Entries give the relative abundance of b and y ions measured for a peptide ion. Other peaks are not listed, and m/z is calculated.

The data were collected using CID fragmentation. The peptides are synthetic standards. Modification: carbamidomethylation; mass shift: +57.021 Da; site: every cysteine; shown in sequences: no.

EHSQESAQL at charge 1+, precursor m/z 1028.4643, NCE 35
418.230 2 y4
482.199 6 b4
547.272 3 y5
611.242 15 b5
675.331 10 y6
698.274 13 b6
762.363 17 y7
769.311 43 b7
897.370 100 b8
899.422 5 y8

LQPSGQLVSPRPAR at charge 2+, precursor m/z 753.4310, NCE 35
242.150 4 b2
343.209 13 y3
448.277 4 y8++
483.256 4 b5
512.307 1 y9++
540.817 5 y10++
582.330 7 b11++
584.333 1 y11++
596.363 8 y5
611.315 3 b6
630.857 2 b12++
632.860 100 y12++
666.375 22 b13++
683.395 9 y6
696.889 3 y13++
724.399 5 b7
782.463 4 y7
823.467 3 b8
895.547 4 y8
910.499 2 b9
1007.552 2 b10
1023.606 1 y9
1080.627 2 y10
1163.653 11 b11
1167.659 2 y11
1264.712 14 y12
1331.743 9 b13

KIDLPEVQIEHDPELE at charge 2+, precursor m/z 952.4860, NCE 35
357.213 11 b3
470.297 14 b4
487.240 41 y4
491.230 2 y8++
567.350 2 b5
583.327 1 b10++
602.267 7 y5
651.856 3 b11++
669.315 1 y11++
696.393 9 b6
709.370 18 b12++
717.841 4 y12++
739.326 21 y6
757.896 7 b13++
774.383 4 y13++
795.461 23 b7
822.417 66 b14++
831.896 4 y14++
868.368 21 y7
878.959 96 b15++
888.439 9 y15++
923.520 11 b8
981.452 13 y8
1036.604 27 b9
1109.511 13 y9
1165.646 23 b10
1208.579 13 y10
1302.705 27 b11
1337.622 3 y11
1417.732 100 b12
1434.675 72 y12
1514.785 4 b13
1547.759 25 y13
1662.786 9 y14
1775.870 5 y15

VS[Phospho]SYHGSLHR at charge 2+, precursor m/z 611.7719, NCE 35
175.119 7 y1
267.074 4 b2
285.161 3 y5++
312.178 8 y2
327.618 6 b5++
354.106 10 b3
356.129 21 b6++
399.645 5 b7++
425.262 11 y3
435.222 12 y7++
456.187 8 b8++
478.738 52 y8++
512.294 25 y4
517.169 42 b4
524.716 5 b9++
562.238 100 y9++
569.315 45 y5
654.228 9 b5
706.374 14 y6
711.250 4 b6
798.282 5 b7
869.438 2 y7
911.366 2 b8
956.470 4 y8
1048.425 5 b9

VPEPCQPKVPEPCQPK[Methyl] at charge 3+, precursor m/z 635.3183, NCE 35
197.128 3 b2
258.181 3 y2
322.165 5 y5++
326.171 7 b3
386.240 3 y3
435.213 30 y7++
468.734 14 b8++
484.747 8 y8++
518.268 32 b9++
548.795 8 y9++
583.254 3 b5
597.321 7 y10++
643.323 26 y5
711.313 11 b6
741.366 1 y12++
772.366 3 y6
789.892 100 y13++
854.413 31 y14++
869.419 54 y7
902.940 23 y15++
936.461 14 b8
968.487 5 y8
1035.529 12 b9

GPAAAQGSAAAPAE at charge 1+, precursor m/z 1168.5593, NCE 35
368.193 2 b5
496.251 3 b6
553.273 2 b7
640.305 3 b8
673.315 2 y8
711.342 7 b9
782.379 19 b10
801.374 2 y9
853.416 100 b11
872.411 2 y10
950.469 4 b12
1021.506 13 b13

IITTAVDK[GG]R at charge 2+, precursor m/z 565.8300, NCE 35
175.119 6 y1
227.175 24 b2
328.223 16 b3
402.222 5 y6++
417.257 84 y2
429.271 5 b4
452.746 98 y7++
478.774 4 b8++
500.308 38 b5
509.288 51 y8++
532.284 44 y3
599.376 11 b6
631.352 79 y4
702.389 42 y5
714.403 41 b7
803.437 39 y6
904.485 100 y7
956.541 8 b8
1017.569 2 y8

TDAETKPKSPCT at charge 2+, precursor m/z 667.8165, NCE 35
217.082 5 b2
280.096 6 y2
288.119 5 b3
345.168 2 y6++
377.149 27 y3
409.215 1 y7++
417.162 10 b4
459.739 7 y8++
464.181 14 y4
479.746 2 b9++
518.209 14 b5
559.779 100 y10++
592.276 6 y5
608.287 14 b11++
617.293 19 y11++
646.304 11 b6
689.329 66 y6
743.357 2 b7
817.424 13 y7
871.452 10 b8
918.471 33 y8
958.484 17 b9
1047.514 4 y9
1118.551 3 y10

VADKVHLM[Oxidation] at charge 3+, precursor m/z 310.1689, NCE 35
166.053 2 y1
171.113 3 b2
279.137 2 y2
322.183 2 y5++
325.685 1 b6++
379.697 19 y6++
382.227 2 b7++
415.215 100 y7++

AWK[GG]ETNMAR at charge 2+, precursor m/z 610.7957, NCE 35
175.119 2 y1
246.156 6 y2
258.124 11 b2
377.197 7 y3
482.237 100 y7++
488.221 1 b7++
491.239 13 y4
500.262 49 b3
575.277 41 y8++
592.287 42 y5
629.304 8 b4
721.330 75 y6
730.352 5 b5
844.395 3 b6
963.468 36 y7
975.435 5 b7
1046.472 5 b8

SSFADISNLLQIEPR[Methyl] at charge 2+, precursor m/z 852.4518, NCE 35
286.187 66 y2
322.140 2 b3
393.177 3 b4
415.230 69 y3
508.204 9 b5
528.314 44 y4
621.288 19 b6
656.373 66 y5
691.886 3 y12++
708.320 8 b7
765.420 5 y13++
769.457 71 y6
808.936 3 y14++
822.363 6 b8
882.541 19 y7
935.447 33 b9
996.584 31 y8
1048.531 31 b10
1083.616 100 y9
1176.589 30 b11
1196.700 20 y10
1289.674 77 b12
1311.727 18 y11
1382.764 7 y12
1418.716 54 b13
1515.769 3 b14

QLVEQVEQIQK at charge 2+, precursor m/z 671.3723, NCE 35
242.150 12 b2
275.171 18 y2
341.218 18 b3
388.255 24 y3
470.261 12 b4
501.267 12 y8++
516.314 47 y4
550.801 18 y9++
598.320 6 b5
645.357 100 y5
697.388 12 b6
744.425 71 y6
826.430 18 b7
872.484 53 y7
954.489 12 b8
1001.526 71 y8
1067.573 18 b9
1100.595 53 y9
1195.632 24 b10

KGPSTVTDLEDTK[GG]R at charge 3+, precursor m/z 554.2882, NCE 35
175.119 4 y1
259.656 6 y3++
285.666 1 b6++
317.169 8 y4++
336.190 2 b7++
370.208 2 b4
381.691 6 y5++
393.703 9 b8++
417.257 17 y2
438.233 42 y6++
450.245 11 b9++
471.256 5 b5
495.746 7 y7++
514.767 12 b10++
518.305 31 y3
546.270 4 y8++
570.325 17 b6
572.280 6 b11++
595.804 1 y9++
622.804 7 b12++
633.331 100 y4
671.372 12 b7
738.370 6 y12++
743.873 19 b13++
762.374 55 y5
766.881 19 y13++
786.399 80 b8
875.458 5 y6
899.483 31 b9
990.485 3 y7
1028.526 6 b10
1091.533 2 y8
1143.553 3 b11